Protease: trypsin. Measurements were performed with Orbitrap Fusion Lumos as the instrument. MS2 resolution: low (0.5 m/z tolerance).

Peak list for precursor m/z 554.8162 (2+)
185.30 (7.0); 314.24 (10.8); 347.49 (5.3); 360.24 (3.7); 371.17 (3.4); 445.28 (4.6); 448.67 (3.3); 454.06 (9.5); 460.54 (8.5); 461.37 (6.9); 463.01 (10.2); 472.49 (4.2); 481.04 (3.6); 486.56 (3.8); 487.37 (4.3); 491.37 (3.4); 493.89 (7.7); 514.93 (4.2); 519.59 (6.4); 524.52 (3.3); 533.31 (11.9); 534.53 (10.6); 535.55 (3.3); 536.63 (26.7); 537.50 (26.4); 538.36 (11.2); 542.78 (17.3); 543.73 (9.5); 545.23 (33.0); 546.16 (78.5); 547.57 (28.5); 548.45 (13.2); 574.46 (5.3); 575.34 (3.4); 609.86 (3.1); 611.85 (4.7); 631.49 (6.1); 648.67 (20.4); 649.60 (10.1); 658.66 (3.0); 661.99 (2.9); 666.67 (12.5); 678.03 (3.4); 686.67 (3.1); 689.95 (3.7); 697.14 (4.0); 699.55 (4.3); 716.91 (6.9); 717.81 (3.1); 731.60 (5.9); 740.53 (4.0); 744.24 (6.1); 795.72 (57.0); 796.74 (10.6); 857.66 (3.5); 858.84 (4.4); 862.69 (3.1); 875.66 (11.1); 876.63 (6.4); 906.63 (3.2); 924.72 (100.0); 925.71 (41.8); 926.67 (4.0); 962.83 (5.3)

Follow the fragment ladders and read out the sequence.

Charge 2+ and m/z 554.8162 put the neutral mass of the precursor at 1107.618 Da.

Take water plus a proton (19.018) as the start and read the y series from the C-terminus:
y? 347.49: +328.47 = a stretch of undetermined residues
y? 460.54: +113.05 = L/I
y? 547.57: +87.03 = S
y? 648.67: +101.10 = T
y? 795.72: +147.05 = F
y? 924.72: +129.00 = E
Gap between the last y ion and the whole peptide (MH+): 183.91 = a gap (could be A + L/I, or P + S, in either order)

The b ions, taken from the N-terminus, build up from a proton (1.007):
b2 185.30: +184.29 = a gap (could be A + L/I, or P + S, in either order)
b3 314.24: +128.94 = E
b? 875.66: +561.42 = a stretch of undetermined residues
b? 962.83: +87.17 = S
Last b ion to whole peptide (MH+, less water): 127.78 = K/Q

Joining the ladders at b 875.66 and y 347.49: 113.52 = L/I

From these steps alone: <184.29>EFTSLLS(K/Q). I and L are not distinguished.

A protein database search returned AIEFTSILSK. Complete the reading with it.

- AI: calculated 184.121, observed 184.29
Its calculated mass is 1107.618 Da, and the precursor gives 1107.618.

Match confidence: 99%
Explained peaks: 924.72 [y8], 546.16 [precursor-18^2], 795.72 [y7], 925.71 [y8 M+1], 547.57 [y5], 648.67 [y6], 548.45 [y5 M+1], 875.66 [b8], 314.24 [b3], 796.74 [y7 M+1], 463.01 [y8^2], 454.06 [y8-18^2], 460.54 [y4], 185.30 [b2], 876.63 [b8 M+1], 519.59 [y9^2], 962.83 [b9], 347.49 [y3], 857.66 [b8-18], 906.63 [y8-18]